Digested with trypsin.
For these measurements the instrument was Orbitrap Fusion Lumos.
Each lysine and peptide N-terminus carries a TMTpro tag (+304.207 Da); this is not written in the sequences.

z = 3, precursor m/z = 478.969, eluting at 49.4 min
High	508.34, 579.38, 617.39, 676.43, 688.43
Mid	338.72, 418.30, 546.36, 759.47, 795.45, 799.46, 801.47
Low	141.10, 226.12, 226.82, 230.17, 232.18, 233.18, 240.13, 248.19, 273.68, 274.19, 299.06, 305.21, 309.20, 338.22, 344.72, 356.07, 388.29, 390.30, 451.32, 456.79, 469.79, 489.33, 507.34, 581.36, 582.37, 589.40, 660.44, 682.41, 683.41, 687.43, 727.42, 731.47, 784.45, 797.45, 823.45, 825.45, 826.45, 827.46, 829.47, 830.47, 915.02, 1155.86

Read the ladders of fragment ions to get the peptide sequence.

The precursor, m/z 478.969 with charge state 3+, has neutral mass 1433.885 Da.

The y ladder begins at 19.018 (water plus a proton) and is read from the C-terminus:
y1 451.32: +432.30 = K(+304.21)
y2 508.34: +57.02 = G
y3 579.38: +71.04 = A
y4 676.43: +97.05 = P
Remainder from the last y ion to MH+: 758.46 = an unassigned stretch

From the N-terminus, the b series, with one proton (1.007) as its origin:
b1 418.30: +417.29 = L/I with the terminal +304.21
b2 489.33: +71.03 = A
b3 546.36: +57.03 = G
b4 617.39: +71.03 = A
b5 688.43: +71.04 = A
b6 759.47: +71.04 = A

Result: IAGAAAPAGK, 1433.885 Da (calculated). Telling L from I takes more than these masses.

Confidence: 99%
What each peak is: int(PAG) at 226.12; int(AAP) at 240.13; whole tag at 305.21; y4++ at 338.72; a1+ at 390.30; b1+ at 418.30; y1+ at 451.32; b2+ at 489.33; y2+ at 508.34; b3+ at 546.36; y3+ at 579.38; a4+ at 589.40; b4+ at 617.39; a5+ at 660.44; y4+ at 676.43; b5+ at 688.43; a6+ at 731.47; b6+ at 759.47; y6-NH3+ at 801.47